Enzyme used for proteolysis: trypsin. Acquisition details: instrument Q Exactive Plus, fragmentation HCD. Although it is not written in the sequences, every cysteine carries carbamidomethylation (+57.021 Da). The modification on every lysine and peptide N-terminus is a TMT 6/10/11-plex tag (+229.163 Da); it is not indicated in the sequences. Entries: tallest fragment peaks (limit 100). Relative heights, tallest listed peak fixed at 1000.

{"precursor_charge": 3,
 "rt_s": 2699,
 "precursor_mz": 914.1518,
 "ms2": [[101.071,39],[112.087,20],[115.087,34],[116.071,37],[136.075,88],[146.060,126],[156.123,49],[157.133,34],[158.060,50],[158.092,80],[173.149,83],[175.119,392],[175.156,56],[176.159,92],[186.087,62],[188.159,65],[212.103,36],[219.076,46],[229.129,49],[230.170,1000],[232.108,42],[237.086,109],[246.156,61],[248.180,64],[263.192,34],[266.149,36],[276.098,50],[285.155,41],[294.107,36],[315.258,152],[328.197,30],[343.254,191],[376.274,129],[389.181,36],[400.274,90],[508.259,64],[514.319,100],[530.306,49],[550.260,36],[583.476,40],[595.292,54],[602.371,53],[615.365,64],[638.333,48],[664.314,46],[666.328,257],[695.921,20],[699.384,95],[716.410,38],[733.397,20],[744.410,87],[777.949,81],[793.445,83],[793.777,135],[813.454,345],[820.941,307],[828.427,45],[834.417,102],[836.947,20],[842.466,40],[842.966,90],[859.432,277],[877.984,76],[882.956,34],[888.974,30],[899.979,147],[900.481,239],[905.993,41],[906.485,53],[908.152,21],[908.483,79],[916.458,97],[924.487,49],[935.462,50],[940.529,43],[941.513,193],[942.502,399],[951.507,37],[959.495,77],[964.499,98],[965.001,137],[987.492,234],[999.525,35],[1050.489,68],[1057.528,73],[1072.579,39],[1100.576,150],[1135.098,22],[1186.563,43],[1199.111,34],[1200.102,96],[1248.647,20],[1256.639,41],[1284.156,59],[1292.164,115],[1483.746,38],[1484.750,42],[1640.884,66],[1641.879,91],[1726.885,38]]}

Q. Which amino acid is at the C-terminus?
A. Arginine, written R.

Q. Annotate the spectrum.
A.
y1 +R: 175.119
y2 +A: 246.156
y5 +GQV: 530.306
y7 +SV: 716.410
y8 +P: 813.454
y9 +E: 942.502
y10 +D: 1057.528
y11 +E: 1186.563
y13 +PK: 1640.884
y13++: 820.941
y16++ +GAL: 941.513
b1 +I: 343.254
b2 +G: 400.274
b3 +N: 514.319
b4 +T: 615.365
b5 +E: 744.410
b6 +D: 859.432
b7 +G: 916.458
b8 +A: 987.492
b9 +L: 1100.576
b11++ +PK: 777.949
b12++ +E: 842.466
b13++ +D: 899.979
b14++ +E: 964.499
y1-NH3: 158.092
y2-NH3: 229.129
y3-NH3: 328.197
y7-NH3: 699.384
y9-H2O: 924.487
a1: 315.258
a8: 959.495
a9: 1072.579
precursor-H2O+++: 908.152
precursor-NH3+++: 908.483
int. GQ: 186.087
int. VGQ: 285.155
int. PKEDE: 828.427
immonium Q: 101.071
immonium R-NH3: 112.087
whole tag: 230.170
b13++ isotope: 900.481
b14++ isotope: 965.001
y13 isotope: 1641.879

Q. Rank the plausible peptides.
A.
#1 IGNTEDGALPKEDEPSVGQVAR (confidence 99%)